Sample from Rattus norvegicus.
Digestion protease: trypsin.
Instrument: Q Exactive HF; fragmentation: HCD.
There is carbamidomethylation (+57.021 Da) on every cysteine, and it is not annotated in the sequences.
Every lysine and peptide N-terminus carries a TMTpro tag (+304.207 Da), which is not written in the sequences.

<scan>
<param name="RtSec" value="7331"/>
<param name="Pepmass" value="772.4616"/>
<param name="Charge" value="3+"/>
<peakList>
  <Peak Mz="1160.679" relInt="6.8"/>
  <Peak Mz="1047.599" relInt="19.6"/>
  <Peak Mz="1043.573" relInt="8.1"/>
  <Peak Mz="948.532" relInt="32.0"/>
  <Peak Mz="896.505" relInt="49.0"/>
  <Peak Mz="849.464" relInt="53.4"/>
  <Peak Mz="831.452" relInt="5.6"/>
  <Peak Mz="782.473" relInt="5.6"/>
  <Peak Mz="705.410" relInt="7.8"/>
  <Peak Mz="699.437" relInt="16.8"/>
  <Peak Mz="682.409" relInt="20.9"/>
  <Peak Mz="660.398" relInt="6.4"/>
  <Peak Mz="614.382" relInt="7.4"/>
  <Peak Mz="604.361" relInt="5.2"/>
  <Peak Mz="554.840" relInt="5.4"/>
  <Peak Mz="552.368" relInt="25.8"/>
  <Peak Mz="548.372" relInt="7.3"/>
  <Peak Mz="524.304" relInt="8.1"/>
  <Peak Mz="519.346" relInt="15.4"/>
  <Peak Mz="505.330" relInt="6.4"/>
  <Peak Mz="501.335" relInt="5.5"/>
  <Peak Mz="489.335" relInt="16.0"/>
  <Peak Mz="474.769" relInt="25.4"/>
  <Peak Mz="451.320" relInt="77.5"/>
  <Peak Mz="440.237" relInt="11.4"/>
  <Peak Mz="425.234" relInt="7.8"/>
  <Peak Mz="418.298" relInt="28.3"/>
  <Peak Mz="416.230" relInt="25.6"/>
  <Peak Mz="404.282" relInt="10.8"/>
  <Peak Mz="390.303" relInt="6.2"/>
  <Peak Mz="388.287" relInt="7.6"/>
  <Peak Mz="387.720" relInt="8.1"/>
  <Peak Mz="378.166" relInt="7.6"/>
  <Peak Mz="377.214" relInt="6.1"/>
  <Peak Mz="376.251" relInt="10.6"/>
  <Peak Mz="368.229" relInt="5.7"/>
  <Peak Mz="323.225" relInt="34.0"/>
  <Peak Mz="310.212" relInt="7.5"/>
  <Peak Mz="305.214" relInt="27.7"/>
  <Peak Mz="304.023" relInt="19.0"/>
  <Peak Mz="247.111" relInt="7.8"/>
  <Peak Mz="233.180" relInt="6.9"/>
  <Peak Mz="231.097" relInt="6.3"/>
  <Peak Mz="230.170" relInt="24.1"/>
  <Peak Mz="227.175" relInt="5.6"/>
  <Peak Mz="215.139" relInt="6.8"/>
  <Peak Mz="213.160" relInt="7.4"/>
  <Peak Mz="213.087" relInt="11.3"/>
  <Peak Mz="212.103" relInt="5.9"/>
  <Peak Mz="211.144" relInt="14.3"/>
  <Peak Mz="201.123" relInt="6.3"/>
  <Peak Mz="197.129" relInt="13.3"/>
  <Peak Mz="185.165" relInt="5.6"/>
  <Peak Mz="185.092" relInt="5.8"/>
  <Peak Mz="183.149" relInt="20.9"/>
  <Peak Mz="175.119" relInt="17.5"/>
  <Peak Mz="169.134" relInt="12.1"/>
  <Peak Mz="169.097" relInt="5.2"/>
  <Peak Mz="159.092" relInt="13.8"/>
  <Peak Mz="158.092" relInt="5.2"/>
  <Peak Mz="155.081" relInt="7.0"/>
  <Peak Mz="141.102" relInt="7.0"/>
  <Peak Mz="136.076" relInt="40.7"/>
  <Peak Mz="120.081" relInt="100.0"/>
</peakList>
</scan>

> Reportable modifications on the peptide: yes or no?
Modifications to report: none.

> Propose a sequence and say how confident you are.
AISESGVVLITELFTK
Confidence: 99%

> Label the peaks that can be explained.
- 120.08: immonium F
- 305.21: intact tag
- 376.25: b1
- 451.32: y1
- 489.34: b2
- 548.37: a3
- 552.37: y2
- 682.41: y3-NH3
- 699.44: y3
- 705.41: b4
- 831.45: b6-H2O
- 849.46: b6
- 948.53: b7
- 1047.60: b8
- 1160.68: b9

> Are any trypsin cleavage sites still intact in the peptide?
None were missed.

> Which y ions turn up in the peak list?
y1, y2 and y3.

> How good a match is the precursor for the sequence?
m/z (calc) = 772.4621; error = -0.7 ppm.

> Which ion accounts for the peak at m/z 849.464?
m/z 849.464 is b6: the first 6 residues (AISESG), charge 1+.